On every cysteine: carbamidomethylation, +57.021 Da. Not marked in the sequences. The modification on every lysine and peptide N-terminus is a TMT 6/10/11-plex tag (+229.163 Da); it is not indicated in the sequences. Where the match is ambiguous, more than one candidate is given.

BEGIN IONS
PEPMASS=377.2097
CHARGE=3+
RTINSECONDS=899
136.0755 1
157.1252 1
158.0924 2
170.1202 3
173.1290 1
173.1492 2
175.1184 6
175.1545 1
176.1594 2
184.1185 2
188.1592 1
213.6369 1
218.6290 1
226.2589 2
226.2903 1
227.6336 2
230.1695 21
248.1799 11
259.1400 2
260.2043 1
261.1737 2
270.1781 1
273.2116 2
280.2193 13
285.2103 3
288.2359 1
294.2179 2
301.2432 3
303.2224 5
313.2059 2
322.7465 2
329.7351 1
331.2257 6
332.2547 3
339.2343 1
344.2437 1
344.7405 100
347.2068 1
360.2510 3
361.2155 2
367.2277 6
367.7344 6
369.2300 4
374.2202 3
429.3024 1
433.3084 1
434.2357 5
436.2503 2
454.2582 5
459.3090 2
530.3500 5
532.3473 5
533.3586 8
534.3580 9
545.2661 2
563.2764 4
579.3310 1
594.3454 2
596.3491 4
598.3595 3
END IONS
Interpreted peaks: 175.1184 -> y1 +R, 347.2068 -> y3 +AT, 434.2357 -> y4 +S, 563.2764 -> y5 +E, 367.2277 -> b1 +H, 184.1185 -> b1^2, 454.2582 -> b2 +S, 227.6336 -> b2^2, 158.0924 -> y1-17, 259.1400 -> y2-17, 545.2661 -> y5-18, 436.2503 -> b2-18, 218.6290 -> b2-18^2, 339.2343 -> a1, 230.1695 -> cleaved tag
Best match: HSLESATR
Est. probability: 0.90
Competing matches: none
PTMs: only the fixed ones
Elemental formula: C44[13C]4H81N14[15N]O16
Share of listed intensity explained: 21%
Backbone bonds with an ion: 6 of 7
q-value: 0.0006
Protein: RNA polymerase II-associated protein 1 (RPAP1, Q9BWH6)
Location: 575-582
Precursor neutral mass: 1128.607 Da
Stretches of unproven order: A6-T7

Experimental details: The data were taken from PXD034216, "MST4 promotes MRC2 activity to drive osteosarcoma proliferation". The sample was taken from Homo sapiens. The proteins had been digested by trypsin. Fragmentation by HCD; spectra measured on Orbitrap Fusion.